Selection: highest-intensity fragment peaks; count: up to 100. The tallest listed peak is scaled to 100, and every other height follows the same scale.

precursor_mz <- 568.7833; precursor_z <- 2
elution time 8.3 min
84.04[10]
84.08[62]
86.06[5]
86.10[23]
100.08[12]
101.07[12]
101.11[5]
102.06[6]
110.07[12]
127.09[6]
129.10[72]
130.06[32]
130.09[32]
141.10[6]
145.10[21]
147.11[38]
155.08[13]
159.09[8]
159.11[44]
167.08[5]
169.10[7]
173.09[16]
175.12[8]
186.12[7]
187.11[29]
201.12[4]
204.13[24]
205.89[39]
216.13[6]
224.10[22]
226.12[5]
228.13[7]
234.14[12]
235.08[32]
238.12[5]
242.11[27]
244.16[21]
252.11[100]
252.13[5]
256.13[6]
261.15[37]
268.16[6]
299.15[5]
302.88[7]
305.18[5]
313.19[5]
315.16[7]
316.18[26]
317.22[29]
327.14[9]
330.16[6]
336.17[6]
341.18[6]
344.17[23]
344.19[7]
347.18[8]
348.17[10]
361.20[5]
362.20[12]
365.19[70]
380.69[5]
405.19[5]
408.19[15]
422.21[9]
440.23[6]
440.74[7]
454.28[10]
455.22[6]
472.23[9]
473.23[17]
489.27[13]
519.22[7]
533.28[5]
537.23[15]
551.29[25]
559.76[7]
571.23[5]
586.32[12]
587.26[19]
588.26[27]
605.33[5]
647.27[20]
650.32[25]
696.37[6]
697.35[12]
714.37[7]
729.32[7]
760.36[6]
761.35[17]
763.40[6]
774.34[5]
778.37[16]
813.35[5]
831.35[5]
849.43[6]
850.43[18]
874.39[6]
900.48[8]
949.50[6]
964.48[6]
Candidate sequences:
1. ATSVQIEM(+15.99)NK [99%]
Modifications: oxidation on M8 | Molecular formula: C46H81N13O18S | Calculated monoisotopic mass: 1135.5543 Da | Error: -2.0 ppm | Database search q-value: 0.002 | Residues whose order the peaks leave open: A1-T2, S3-V4
Explained peaks: imm. E-H2O (84.04), imm. K-NH3 (84.08), imm. L/I (86.10), imm. Q (101.07), imm. K (101.11), imm. E (102.06), y1-H2O (129.10), y1-NH3 (130.09), a2 (145.10), y1 (147.11), b2-H2O (155.08), b2 (173.09), b3-H2O (242.11), y2 (261.15), int SVQ (315.16), b4-H2O (341.18), y3-CH4SO (344.19), y6-H2O^2 (380.69), y3 (408.19), y4-CH4SO (473.23), y4-H2O (519.22), y4 (537.23), y5-CH4SO (586.32), y5 (650.32), y6-CH4SO (714.37), y6-H2O (760.36), y6-NH3 (761.35), y6 (778.37), y8-CH4SO (900.48), y8 (964.48)

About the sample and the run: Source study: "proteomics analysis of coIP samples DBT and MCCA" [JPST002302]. Sample species: Mus musculus. Digested with trypsin. Setup: Q Exactive, HCD.